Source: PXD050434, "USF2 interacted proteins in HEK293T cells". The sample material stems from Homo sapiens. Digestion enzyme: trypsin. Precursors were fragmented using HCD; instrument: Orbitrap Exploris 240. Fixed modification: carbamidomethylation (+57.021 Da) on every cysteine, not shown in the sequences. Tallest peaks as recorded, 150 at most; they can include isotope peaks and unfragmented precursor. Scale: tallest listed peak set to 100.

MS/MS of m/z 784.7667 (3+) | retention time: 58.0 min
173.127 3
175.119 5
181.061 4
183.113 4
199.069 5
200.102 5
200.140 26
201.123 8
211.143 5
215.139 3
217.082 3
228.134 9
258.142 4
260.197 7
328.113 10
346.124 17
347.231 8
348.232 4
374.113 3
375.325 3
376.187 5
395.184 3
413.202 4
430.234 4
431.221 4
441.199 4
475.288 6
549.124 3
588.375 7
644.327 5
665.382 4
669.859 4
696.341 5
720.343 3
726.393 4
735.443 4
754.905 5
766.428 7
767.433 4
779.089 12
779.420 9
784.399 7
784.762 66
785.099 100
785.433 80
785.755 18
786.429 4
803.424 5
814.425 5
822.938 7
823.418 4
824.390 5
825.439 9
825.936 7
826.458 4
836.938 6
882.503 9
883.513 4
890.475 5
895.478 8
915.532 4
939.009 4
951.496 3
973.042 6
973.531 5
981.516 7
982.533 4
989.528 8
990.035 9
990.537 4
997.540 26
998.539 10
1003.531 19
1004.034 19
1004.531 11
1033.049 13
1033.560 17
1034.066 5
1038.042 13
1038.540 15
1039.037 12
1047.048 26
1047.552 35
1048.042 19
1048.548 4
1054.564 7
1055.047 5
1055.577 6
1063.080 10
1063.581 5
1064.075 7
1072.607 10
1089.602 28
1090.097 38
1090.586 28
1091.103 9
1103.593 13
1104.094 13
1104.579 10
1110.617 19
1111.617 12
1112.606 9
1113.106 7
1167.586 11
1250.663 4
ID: NLYSRLFSWLVNRINESIK (prob. 99%)
Mods: none | Formula: C108H170N30O29 | Theoretical neutral mass: 2351.2750 Da | Error: +1.4 ppm | Share of listed intensity explained: 53% | Bonds covered: 10 of 18 | Protein: Unconventional myosin-Ib (MYO1B, O43795) | Protein positions: 355-373 | Stretches of unproven order: N1-L2, Y3-S8, N12-R13, I14-N15
Ions assigned: 200.14: a2+; 228.13: b2+; 260.20: y2+; 347.23: y3+; 348.23: y3+ isotope; 779.09: p-NH3+++; 779.42: p-NH3+++ isotope; 784.76: p+++; 785.10: p+++ isotope; 785.43: p+++ 2nd isotope; 825.44: b13++; 825.94: b13++ isotope; 939.01: b15++; 973.04: y16-NH3++; 973.53: y8+; 981.52: b8+; 1003.53: b16++; 1004.03: b16++ isotope; 1004.53: b16++ 2nd isotope; 1038.04: b17-H2O++; 1038.54: b17-H2O++ isotope; 1039.04: b17-H2O++ 2nd isotope; 1047.05: b17++; 1047.55: b17++ isotope; 1054.56: y17-NH3++; 1063.08: y17++; 1063.58: y17++ isotope; 1064.08: y17++ 2nd isotope; 1072.61: y9+; 1103.59: b18++; 1104.09: b18++ isotope; 1110.62: y18-H2O++; 1167.59: b9+